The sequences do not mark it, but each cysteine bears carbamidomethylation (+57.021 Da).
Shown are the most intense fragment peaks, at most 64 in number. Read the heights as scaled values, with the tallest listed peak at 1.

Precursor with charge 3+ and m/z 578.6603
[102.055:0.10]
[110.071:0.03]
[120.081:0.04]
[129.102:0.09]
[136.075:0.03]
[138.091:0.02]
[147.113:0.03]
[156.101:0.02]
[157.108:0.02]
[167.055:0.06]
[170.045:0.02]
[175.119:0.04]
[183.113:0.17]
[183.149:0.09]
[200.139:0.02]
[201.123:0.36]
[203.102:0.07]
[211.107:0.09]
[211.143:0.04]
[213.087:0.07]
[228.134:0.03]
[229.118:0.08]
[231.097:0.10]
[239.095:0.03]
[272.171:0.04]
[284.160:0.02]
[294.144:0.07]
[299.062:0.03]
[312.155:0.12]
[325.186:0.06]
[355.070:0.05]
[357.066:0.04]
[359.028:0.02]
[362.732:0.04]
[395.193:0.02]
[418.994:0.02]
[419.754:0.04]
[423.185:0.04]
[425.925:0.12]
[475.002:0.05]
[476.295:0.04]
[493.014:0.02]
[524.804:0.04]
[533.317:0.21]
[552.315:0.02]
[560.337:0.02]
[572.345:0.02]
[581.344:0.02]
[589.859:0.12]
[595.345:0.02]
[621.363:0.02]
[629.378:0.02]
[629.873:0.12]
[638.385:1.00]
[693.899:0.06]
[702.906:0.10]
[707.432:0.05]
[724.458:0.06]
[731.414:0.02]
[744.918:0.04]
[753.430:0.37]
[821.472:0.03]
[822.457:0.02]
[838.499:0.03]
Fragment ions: 638.39 y(11)++ | 753.43 y(13)++ | 201.12 a(2) | 533.32 y(9)++ | 629.87 y(11)-NH3++ | 312.16 b(3)-H2O | 589.86 y(10)++ | 702.91 y(12)++ | 231.10 internal-TE | 102.06 a(1) | 183.15 internal-PL-CO | 211.11 b(2)-H2O | 229.12 b(2) | 213.09 internal-TE-H2O | 203.10 internal-TE-CO | 325.19 internal-PLN | 724.46 y(6) | 693.90 y(12)-H2O++ | 707.43 y(6)-NH3 | 272.17 y(2) | 211.14 internal-PL | 362.73 y(6)++ | 419.75 y(7)++ | 524.80 y(9)-NH3++ | 476.30 y(8)++ | 744.92 y(13)-NH3++ | 175.12 y(1) | 821.47 y(7)-NH3 | 228.13 internal-LN | 838.50 y(7) | 581.34 y(10)-NH3++ | 200.14 internal-AK | 157.11 y(1)-H2O | 552.32 internal-PLNLN
Sequence: EVTEPLNLNPAKRPR, 99%
Formula: C75H128N24O23
Theoretical neutral mass: 1732.9584 Da
Mass error: +0.4 ppm
Matched intensity: 76%
Cleavages seen: 10 of 14
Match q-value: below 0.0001
Protein's organism: Homo sapiens
Order taken from the database: E1-V2, P10-R13

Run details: The biological source of the sample is Homo sapiens. The peptides come from proteins digested with trypsin. MS instrument: Orbitrap Exploris 240 | fragmentation: HCD.